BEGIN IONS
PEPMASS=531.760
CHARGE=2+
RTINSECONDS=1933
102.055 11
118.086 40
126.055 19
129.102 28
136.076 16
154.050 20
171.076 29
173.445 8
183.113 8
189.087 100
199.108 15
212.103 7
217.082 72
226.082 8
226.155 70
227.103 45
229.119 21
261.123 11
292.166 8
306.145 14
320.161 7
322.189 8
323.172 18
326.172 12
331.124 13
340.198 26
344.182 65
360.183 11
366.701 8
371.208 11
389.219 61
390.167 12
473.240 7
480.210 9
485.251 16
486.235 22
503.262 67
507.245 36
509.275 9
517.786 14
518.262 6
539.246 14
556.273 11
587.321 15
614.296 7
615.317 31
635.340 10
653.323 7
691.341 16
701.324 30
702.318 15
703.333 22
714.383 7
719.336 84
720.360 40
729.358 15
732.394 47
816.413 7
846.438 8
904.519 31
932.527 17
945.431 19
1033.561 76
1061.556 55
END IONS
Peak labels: 118.086 -> y1; 344.182 -> y3; 507.245 -> y4; 635.340 -> y5; 732.394 -> y6; 366.701 -> y6^2; 846.438 -> y7; 217.082 -> b2; 331.124 -> b3; 556.273 -> b5; 719.336 -> b6; 945.431 -> b8; 229.119 -> y2-18; 326.172 -> y3-18; 714.383 -> y6-18; 539.246 -> b5-17; 701.324 -> b6-18; 189.087 -> a2; 691.341 -> a6; 340.198 -> int. NPK; 389.219 -> int. PKY; 390.167 -> int. YPE; 503.262 -> int. NPKY; 518.262 -> int. KYPE; 615.317 -> int. PKYPE; 102.055 -> E immonium; 136.076 -> Y immonium
Top candidate: SENPKYPEV (near certain)
Modified residues: none; Calculated mass: 1061.5029 Da; Matched intensity: 54%; Backbone bonds with an ion: 6 of 8; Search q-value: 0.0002; Neutral mass: 1061.505 Da

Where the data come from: The biological source of the sample is Homo sapiens. Which protease was used? None; the peptides were measured undigested. Tandem mass spectra were obtained on Orbitrap Fusion.